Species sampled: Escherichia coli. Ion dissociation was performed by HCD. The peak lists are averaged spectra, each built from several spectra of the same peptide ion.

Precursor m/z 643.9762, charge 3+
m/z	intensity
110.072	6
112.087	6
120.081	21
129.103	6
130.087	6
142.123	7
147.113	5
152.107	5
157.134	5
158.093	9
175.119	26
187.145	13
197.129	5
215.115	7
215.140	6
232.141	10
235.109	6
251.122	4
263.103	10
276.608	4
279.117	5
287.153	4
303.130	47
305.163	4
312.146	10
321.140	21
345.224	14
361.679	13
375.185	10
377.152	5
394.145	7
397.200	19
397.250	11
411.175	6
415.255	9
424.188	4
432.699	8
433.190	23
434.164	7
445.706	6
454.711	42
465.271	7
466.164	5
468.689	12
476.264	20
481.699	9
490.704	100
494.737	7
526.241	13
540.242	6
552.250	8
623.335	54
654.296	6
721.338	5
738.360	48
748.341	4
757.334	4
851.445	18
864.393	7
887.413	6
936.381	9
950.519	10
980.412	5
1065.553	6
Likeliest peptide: LTNANVVDDVIDFMLGR and a potassium ion in place of a proton (+37.956 Da), position not fixed by the fragments - 0.99
Protein: Glycine--tRNA ligase beta subunit (glyS, P00961)
Assignments:
112.09: R-NH3 immonium
120.08: F immonium
158.09: y1-NH3
175.12: y1
187.15: a2
197.13: b2-H2O
215.12: y2-NH3
215.14: b2
232.14: y2
345.22: y3
394.15: int. DFM
466.16: int. NVVD[+37.9559]
476.26: y4
623.34: y5
721.34: y6-NH3
738.36: y6
757.33: y13-NH3^2
851.45: y7
950.52: y8
980.41: b9
1065.55: y9